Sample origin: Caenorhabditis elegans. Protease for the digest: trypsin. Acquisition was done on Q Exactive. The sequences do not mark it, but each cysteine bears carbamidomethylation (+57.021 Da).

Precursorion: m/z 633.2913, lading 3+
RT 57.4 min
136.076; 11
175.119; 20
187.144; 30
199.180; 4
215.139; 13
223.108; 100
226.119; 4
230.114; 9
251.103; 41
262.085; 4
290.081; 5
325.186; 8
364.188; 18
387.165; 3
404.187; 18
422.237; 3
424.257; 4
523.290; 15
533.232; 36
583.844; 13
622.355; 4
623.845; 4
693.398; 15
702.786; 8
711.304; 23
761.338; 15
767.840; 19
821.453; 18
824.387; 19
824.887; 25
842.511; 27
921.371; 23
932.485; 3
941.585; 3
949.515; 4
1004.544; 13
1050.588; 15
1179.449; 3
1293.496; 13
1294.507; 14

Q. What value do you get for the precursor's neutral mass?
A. 1896.852 Da, obtained as 3 × (m/z − 1.00728).

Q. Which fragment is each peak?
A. 175.119 [y1] | 404.187 [y3] | 533.232 [y4] | 761.338 [y6] | 921.371 [y7] | 1179.449 [y9] | 1293.496 [y10] | 711.304 [y11^2] | 767.840 [y12^2] | 824.387 [y13^2] | 251.103 [b2] | 364.188 [b3] | 387.165 [y3-NH3] | 702.786 [y11-NH3^2] | 223.108 [a2] | 262.085 [int. EC-CO] | 290.081 [int. EC] | 136.076 [immonium Y] | 824.887 [y13^2 13C] | 1294.507 [y10 13C]

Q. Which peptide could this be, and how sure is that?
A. SYLLKNEECEVENDR (prob. 99%)

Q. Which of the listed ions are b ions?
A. b2 and b3.